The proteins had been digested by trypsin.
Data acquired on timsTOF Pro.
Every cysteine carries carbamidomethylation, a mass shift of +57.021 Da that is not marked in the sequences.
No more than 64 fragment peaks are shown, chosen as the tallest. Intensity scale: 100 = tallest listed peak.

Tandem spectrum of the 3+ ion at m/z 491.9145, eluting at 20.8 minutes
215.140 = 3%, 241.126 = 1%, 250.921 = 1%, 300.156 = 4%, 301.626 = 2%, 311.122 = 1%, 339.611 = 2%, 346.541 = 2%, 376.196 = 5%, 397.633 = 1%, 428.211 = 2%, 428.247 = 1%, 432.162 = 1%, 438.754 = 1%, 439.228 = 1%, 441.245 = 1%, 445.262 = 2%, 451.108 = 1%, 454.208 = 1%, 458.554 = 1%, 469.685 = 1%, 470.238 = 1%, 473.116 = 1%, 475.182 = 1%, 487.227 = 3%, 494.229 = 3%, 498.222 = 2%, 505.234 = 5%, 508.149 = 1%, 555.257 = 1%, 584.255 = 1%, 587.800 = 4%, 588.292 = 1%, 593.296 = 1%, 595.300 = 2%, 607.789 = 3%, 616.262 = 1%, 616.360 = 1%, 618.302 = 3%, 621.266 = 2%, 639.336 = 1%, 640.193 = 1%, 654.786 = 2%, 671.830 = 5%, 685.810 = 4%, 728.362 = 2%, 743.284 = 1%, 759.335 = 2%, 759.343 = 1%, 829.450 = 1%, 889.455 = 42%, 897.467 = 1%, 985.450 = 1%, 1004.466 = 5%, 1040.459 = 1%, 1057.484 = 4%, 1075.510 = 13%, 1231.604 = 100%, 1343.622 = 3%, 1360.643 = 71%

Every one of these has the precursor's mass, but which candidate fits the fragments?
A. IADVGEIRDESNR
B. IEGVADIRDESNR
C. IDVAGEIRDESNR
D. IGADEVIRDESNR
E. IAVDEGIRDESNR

B, that is, IEGVADIRDESNR.

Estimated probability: 0.99
Identified fragments: y11 = 1231.604 | y12 = 1360.643 | y7 = 889.455 | y9 = 1075.510 | y8 = 1004.466 | y4 = 505.234 | y12-H2O++ = 671.830 | y3 = 376.196 | b3 = 300.156 | y9-H2O = 1057.484 | y10++ = 587.800 | y8-NH3++ = 494.229 | a2 = 215.140 | y12-NH3 = 1343.622 | y4-H2O = 487.227 | y11-NH3++ = 607.789 | y6-NH3 = 759.335 | y5-H2O++ = 301.626 | b11++ = 593.296